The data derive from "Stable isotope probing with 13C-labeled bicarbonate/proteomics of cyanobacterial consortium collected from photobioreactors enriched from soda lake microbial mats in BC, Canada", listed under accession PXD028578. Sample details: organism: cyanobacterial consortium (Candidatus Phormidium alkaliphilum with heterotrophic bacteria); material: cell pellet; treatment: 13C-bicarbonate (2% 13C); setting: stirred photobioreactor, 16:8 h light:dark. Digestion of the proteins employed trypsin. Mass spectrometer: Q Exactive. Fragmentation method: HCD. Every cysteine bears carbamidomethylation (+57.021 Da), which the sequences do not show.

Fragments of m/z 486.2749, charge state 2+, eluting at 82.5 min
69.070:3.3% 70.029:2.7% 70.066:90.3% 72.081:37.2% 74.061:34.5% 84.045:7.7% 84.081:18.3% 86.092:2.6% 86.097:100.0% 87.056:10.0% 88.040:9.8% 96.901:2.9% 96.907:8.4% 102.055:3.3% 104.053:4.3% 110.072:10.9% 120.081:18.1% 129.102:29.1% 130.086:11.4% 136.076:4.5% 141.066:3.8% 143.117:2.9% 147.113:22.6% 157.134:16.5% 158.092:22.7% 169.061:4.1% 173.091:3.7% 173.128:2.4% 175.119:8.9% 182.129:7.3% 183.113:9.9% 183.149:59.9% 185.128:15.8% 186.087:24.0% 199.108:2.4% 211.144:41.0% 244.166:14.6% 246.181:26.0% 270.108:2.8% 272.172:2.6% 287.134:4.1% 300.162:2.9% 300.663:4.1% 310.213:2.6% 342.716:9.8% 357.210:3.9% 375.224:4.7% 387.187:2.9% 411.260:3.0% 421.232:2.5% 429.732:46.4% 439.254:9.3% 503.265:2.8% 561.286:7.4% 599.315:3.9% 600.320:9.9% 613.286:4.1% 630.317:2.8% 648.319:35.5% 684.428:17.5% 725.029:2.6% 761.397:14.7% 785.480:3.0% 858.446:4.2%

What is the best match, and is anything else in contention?
IPLSADEVK - secure

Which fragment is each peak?
147.113 is y1, 246.181 is y2, 375.224 is y3, 561.286 is y5, 648.319 is y6, 761.397 is y7, 429.732 is y8^2, 211.144 is b2, 411.260 is b4, 129.102 is y1-H2O, 130.086 is y1-NH3, 357.210 is y3-H2O, 183.149 is a2, 387.187 is int LSAD, 613.286 is int PLSADE, 70.066 is immonium P, 72.081 is immonium V, 84.045 is immonium E-H2O, 84.081 is immonium K-NH3, 86.097 is immonium L/I, 88.040 is immonium D, 102.055 is immonium E